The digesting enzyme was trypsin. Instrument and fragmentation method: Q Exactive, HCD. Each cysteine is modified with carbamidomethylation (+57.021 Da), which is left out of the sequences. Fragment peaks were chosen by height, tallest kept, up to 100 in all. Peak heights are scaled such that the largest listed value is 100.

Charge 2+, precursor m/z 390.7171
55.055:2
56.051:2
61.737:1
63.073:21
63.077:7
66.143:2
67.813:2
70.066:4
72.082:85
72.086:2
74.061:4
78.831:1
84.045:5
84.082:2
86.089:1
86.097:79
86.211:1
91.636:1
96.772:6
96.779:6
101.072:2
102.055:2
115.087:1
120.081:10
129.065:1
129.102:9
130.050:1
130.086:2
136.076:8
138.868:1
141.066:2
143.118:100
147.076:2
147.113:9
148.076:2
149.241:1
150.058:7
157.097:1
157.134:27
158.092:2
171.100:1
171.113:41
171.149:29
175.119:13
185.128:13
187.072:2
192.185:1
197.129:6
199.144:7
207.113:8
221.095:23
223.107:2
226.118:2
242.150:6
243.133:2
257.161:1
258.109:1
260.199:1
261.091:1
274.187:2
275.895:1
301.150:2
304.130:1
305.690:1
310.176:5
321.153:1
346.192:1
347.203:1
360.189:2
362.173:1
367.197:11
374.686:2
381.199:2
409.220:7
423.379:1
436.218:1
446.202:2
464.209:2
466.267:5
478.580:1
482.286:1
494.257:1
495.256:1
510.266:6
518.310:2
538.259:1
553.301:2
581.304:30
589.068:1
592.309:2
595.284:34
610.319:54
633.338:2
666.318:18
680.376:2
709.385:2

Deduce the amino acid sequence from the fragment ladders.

Precursor record: m/z 390.7171 | charge 2+ | neutral mass 779.420 Da.

Reading the y ions from the C-terminus, with water plus a proton (19.018) as the start:
y1 147.113: +128.095 = K
y2 310.176: +163.063 = Y
y3 367.197: +57.021 = G
y4 466.267: +99.070 = V
y5 553.301: +87.034 = S
y6 610.319: +57.018 = G
y7 709.385: +99.066 = V
Subtract the last y ion from the whole peptide (MH+): 71.04 = A

So the match is AVGSVGYK, and its mass works out to 779.418 Da.

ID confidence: near certain
Fragment ions: a2 143.118; immonium V 72.082; y6 610.319; b2 171.113; y3 367.197; y1 147.113; y1-H2O 129.102; immonium Y 136.076; y4 466.267; y2 310.176; y6-H2O 592.309; immonium K-NH3 84.082; y1-NH3 130.086; y5 553.301; int. GSVG 301.150; y7 709.385; int. VG 157.097; y7-H2O 2+ 346.192